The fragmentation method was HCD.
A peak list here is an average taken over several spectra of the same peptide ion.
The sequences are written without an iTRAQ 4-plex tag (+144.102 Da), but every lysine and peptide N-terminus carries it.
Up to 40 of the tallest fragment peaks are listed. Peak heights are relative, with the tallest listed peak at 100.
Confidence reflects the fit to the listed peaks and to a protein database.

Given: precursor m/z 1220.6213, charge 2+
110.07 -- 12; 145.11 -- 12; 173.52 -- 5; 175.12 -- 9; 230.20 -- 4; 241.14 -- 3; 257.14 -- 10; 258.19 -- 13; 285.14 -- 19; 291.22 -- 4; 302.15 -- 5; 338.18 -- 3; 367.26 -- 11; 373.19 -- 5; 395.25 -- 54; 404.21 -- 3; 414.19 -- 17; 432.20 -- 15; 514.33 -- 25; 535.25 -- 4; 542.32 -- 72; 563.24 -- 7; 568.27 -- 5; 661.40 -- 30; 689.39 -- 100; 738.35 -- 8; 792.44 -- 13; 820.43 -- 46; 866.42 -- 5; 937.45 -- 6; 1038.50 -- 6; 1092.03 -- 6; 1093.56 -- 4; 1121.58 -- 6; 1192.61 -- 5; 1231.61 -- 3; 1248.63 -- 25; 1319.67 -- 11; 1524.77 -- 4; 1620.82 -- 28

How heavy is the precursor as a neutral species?
Subtract 1.00728 from the m/z and multiply the result by 2: 2439.228 Da.

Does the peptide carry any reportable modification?
No modification to report.

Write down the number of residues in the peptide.
It contains 20 residues.

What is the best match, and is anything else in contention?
{"LHFFMPGFAPLTAQGSQQYR": "99%"}

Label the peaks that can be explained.
110.07 → imm. H
145.11 → tag ion
175.12 → y1
230.20 → a1
257.14 → internal-HF-CO
258.19 → b1
285.14 → internal-HF
302.15 → internal-PGF
338.18 → y2
367.26 → a2
373.19 → internal-PGFA
395.25 → b2
432.20 → internal-HFF
514.33 → a3
542.32 → b3
563.24 → internal-HFFM
661.40 → a4
689.39 → b4
738.35 → y6
792.44 → a5
820.43 → b5
866.42 → y7
937.45 → y8
1038.50 → y9
1092.03 → y19^2+
1121.58 → b8
1192.61 → b9
1231.61 → y11-NH3
1248.63 → y11
1319.67 → y12
1620.82 → y15

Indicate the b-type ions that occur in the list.
b1, b2, b3, b4, b5, b8 and b9.

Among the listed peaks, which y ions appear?
y1, y2, y6, y7, y8, y9, y11, y12, y15 and y19.

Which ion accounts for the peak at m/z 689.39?
The m/z 689.39 peak is b4, meaning the first 4 residues (LHFF), charge 1+.